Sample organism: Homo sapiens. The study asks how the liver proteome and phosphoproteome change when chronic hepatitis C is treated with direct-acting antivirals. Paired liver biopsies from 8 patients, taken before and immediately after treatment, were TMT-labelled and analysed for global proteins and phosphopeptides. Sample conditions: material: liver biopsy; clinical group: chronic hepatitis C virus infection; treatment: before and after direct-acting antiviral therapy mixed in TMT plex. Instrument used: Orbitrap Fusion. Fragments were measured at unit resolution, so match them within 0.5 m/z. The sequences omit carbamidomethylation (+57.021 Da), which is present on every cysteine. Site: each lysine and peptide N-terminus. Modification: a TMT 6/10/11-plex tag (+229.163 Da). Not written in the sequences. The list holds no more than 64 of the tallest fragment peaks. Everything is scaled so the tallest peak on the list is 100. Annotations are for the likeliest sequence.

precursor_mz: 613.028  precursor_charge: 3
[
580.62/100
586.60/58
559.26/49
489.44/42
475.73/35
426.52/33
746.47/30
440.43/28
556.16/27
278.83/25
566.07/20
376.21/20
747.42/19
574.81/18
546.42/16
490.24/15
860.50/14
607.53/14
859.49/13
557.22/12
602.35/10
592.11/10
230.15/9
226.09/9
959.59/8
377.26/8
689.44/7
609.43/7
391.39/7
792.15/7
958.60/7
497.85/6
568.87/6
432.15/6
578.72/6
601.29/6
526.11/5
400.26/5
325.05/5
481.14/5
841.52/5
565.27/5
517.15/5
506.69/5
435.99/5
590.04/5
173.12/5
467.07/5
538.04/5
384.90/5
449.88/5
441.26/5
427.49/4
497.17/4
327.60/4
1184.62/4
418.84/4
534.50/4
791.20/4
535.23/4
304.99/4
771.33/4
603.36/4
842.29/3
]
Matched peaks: [(376.21, "y1"), (489.44, "y2"), (602.35, "y3"), (689.44, "y4"), (746.47, "y5"), (859.49, "y6"), (958.60, "y7"), (592.11, "y9²⁺"), (440.43, "b5²⁺"), (546.42, "b7²⁺"), (574.81, "b8²⁺"), (841.52, "y6-H2O"), (556.16, "b3-H3PO4"), (278.83, "b3-H3PO4²⁺"), (391.39, "b5-H3PO4²⁺"), (497.17, "b7-H3PO4²⁺"), (566.07, "b8-H2O²⁺ or b8-NH3²⁺"), (580.62, "precursor-H3PO4³⁺"), (490.24, "y2 13C"), (557.22, "b3-H3PO4 13C"), (603.36, "y3 13C"), (747.42, "y5 13C")]
Possible identities:
1) RTS[Phospho]PQVLGSILK [0.85]
2) RT[Phospho]SPQVLGSILK [0.10]
Modified residues: phosphorylation on S3
Calculated monoisotopic mass: 1836.0640 Da
Intensity explained: 53%
Neutral mass: 1836.062 Da
Order not shown by the fragments: R1-S3, P4-Q5